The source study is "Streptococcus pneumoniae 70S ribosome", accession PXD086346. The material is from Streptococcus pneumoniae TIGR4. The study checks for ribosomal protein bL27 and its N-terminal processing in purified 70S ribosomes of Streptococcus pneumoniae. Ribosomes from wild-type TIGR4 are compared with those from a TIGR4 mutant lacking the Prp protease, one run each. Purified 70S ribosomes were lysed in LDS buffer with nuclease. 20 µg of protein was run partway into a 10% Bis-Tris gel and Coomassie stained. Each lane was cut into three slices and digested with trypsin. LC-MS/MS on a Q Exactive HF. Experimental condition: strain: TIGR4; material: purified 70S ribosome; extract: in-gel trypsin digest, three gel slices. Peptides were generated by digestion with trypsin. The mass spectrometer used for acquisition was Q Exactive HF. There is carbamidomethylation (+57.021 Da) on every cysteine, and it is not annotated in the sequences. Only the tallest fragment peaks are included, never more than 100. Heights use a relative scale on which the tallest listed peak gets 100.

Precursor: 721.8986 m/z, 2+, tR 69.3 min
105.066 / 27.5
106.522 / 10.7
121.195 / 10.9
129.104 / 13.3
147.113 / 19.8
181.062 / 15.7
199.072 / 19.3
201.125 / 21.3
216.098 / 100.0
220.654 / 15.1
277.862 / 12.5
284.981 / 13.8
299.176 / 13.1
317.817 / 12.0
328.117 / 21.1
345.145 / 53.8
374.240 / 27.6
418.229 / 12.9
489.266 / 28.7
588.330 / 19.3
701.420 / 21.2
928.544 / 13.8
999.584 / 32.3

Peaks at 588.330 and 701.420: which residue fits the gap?
Observed difference: 113.090. Matching residue: leucine or isoleucine (L/I). Residue mass: 113.084.

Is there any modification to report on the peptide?
The answer is no.

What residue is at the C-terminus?
Lysine (K).

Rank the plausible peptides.
- SQEVANLLVDAGVK (confidence 99%)

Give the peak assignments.
mz,ion
147.113,y1
374.240,y4
489.266,y5
588.330,y6
701.420,y7
928.544,y9
999.584,y10
216.098,b2
345.145,b3
129.104,y1-H2O
199.072,b2-NH3
328.117,b3-NH3

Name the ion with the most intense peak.
It is b2 at m/z 216.098: the first 2 residues (SQ), charge 1+.

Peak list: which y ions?
y1, y4, y5, y6, y7, y9 and y10.